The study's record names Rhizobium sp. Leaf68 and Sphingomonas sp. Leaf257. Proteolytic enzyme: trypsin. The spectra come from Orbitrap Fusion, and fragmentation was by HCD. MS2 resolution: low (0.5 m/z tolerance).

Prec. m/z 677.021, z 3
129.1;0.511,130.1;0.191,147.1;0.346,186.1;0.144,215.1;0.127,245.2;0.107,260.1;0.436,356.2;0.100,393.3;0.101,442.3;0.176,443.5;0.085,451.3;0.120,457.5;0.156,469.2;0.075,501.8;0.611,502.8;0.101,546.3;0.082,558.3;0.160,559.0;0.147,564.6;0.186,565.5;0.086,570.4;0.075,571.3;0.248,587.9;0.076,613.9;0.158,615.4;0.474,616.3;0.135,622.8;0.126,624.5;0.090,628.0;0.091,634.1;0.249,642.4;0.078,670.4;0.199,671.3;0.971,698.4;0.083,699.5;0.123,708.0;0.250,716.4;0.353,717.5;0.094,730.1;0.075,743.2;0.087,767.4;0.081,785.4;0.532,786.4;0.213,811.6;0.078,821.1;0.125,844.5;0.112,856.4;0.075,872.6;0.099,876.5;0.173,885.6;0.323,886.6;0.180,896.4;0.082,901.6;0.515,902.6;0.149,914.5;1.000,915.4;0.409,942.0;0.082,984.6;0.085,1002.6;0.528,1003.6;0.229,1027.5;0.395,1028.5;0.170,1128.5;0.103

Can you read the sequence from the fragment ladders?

The precursor, m/z 677.021 with charge state 3+, has neutral mass 2028.041 Da.

The y ladder begins at 19.018 (water plus a proton) and is read from the C-terminus:
y1 147.1: +128.1 = K/Q
y2 260.1: +113.0 = L/I
y(n) 615.4: +355.3 = a stretch that the mass alone does not identify
y(n) 716.4: +101.0 = T
y(n) 844.5: +128.1 = K/Q
y(n) 901.6: +57.1 = G
y(n) 1002.6: +101.0 = T
Intact peptide (MH+) less the final y ion: 1026.4 = a stretch that the mass alone does not identify

The b-ion series, read from the N-terminus, with a start of 1.007 (one proton):
b(n) 442.3: +441.3 = a stretch that the mass alone does not identify
b(n) 571.3: +129.0 = E
b(n) 670.4: +99.1 = V
b(n) 785.4: +115.0 = D
b(n) 914.5: +129.1 = E
b(n) 1027.5: +113.0 = L/I
b(n) 1128.5: +101.0 = T

Partial sequence: [gap 441.3]EVDELTG(K/Q)T[gap 355.3]L(K/Q). L is written for L/I.

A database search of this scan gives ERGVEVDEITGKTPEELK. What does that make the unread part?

441.3 = ERGV (calculated 441.234)
355.3 = PEE (calculated 355.138)
Total: 2028.038 Da calculated, 2028.041 Da from the precursor.

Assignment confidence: high, 99%
Explained peaks: 129.1 = y1-18; 147.1 = y1; 260.1 = y2; 393.3 = b7^2; 442.3 = b4; 451.3 = y8^2; 501.8 = y9^2; 558.3 = y10^2; 571.3 = b5; 613.9 = y11-18^2; 615.4 = y5; 616.3 = y5+i; 622.8 = y11^2; 634.1 = y17^3; 642.4 = a6; 670.4 = b6; 671.3 = precursor-18^3; 698.4 = y6-18; 708.0 = b13^2; 716.4 = y6; 717.5 = y6+i; 730.1 = y13^2; 767.4 = b7-18; 785.4 = b7; 786.4 = b7+i; 821.1 = b15^2; 844.5 = y7; 872.6 = y16^2; 876.5 = b16-18^2; 885.6 = b16^2; 896.4 = b8-18; 901.6 = y8; 902.6 = y8+i; 914.5 = b8; 915.4 = b8+i; 984.6 = y9-18; 1002.6 = y9; 1003.6 = y9+i; 1027.5 = b9; 1028.5 = b9+i; 1128.5 = b10